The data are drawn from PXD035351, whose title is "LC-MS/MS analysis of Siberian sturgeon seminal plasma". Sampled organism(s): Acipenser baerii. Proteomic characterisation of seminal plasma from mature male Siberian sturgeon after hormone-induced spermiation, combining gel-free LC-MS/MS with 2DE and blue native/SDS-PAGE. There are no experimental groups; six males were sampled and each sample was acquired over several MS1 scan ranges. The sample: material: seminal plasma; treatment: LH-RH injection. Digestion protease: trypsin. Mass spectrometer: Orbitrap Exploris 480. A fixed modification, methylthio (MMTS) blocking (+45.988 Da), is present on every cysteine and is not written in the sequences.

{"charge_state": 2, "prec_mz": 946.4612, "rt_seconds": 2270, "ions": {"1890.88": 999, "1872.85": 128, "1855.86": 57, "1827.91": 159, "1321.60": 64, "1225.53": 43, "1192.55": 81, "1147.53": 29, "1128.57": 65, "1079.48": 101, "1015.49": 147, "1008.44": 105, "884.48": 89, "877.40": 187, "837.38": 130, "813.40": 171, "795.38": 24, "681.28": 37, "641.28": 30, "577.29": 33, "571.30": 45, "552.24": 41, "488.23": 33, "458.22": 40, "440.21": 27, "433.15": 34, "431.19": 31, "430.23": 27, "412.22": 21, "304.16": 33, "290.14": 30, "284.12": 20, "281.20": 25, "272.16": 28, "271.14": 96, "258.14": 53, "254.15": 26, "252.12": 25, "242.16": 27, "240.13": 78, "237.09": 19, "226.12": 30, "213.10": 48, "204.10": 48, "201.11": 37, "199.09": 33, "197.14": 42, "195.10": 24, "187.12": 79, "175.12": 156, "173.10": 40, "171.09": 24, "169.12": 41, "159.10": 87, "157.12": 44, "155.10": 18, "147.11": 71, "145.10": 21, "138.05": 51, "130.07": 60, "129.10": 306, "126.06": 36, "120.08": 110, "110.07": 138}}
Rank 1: KEAELELAMPVEM[Oxidation]EEK
ID confidence: 99%
Competing matches: none found
Modified residues: oxidation on M13
Chemical formula: C80H134N18O30S2
Mass error: +6.5 ppm
Cleavages seen: 9 of 15
Protein: Sodium/potassium-transporting ATPase subunit beta-2 (EOD39_20877, A0A444UU74)
Residues: 276-291
Precursor neutral mass: 1890.908 Da
What each peak is:
147.11  y1
552.24  y4
681.28  y5
877.40  y7
1008.44  y8
1079.48  y9
1192.55  y10
1321.60  y11
458.22  b4
571.30  b5
884.48  b8
1015.49  b9
813.40  y7-CH4SO
1128.57  y10-CH4SO
240.13  b2-H2O
440.21  b4-H2O
430.23  a4